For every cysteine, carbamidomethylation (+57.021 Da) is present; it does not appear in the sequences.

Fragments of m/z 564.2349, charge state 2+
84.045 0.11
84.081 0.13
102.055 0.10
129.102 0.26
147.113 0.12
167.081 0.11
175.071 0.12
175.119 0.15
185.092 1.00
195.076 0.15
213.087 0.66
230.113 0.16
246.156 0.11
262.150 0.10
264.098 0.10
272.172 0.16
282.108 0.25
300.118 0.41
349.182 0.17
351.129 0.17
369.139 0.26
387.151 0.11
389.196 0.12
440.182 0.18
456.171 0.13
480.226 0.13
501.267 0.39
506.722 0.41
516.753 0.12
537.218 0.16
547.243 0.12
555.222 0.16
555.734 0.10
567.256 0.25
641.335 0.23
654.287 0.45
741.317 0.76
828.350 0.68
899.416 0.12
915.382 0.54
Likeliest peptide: DPSSSSSMSSR, secure
Monoisotopic mass: 1126.4561 Da | Precursor mass error: -0.7 ppm | Share of listed intensity explained: 68% | Bond coverage: 10 of 10 | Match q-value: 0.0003 | Protein match: Roundabout homolog 1 (ROBO1, Q9Y6N7) | Residues: 1600-1610 | Organism: Homo sapiens | Order not shown by the fragments: none
Fragment matches: 175.071 -> int(SS), 175.119 -> y(1), 185.092 -> a(2), 195.076 -> b(2)-H2O, 213.087 -> b(2), 262.150 -> y(2), 282.108 -> b(3)-H2O, 300.118 -> b(3), 349.182 -> y(3), 369.139 -> b(4)-H2O, 387.151 -> b(4), 456.171 -> b(5)-H2O, 480.226 -> y(4), 506.722 -> y(10)++, 567.256 -> y(5), 654.287 -> y(6), 741.317 -> y(7), 828.350 -> y(8), 915.382 -> y(9)

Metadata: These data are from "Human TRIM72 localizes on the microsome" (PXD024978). The sample was obtained from Homo sapiens. The study asks which vesicles human TRIM72 binds when it is overexpressed in cells. Strep-tagged human TRIM72 was expressed in HEK293T cells and affinity purified, and the microvesicle-containing size exclusion fraction was profiled by proteomics, followed by gene ontology analysis. There is one run and no group comparison. Recorded for this sample: strain: HEK293T; material: TRIM72-bound microvesicle fraction (size exclusion chromatography); genotype: overexpression of 2xStrep-tagged human TRIM72; time: 48 h after transfection; extract: streptactin affinity purification and size exclusion fraction, FASP digest. Proteolysis: trypsin. Instrument = Q Exactive; fragmentation = HCD.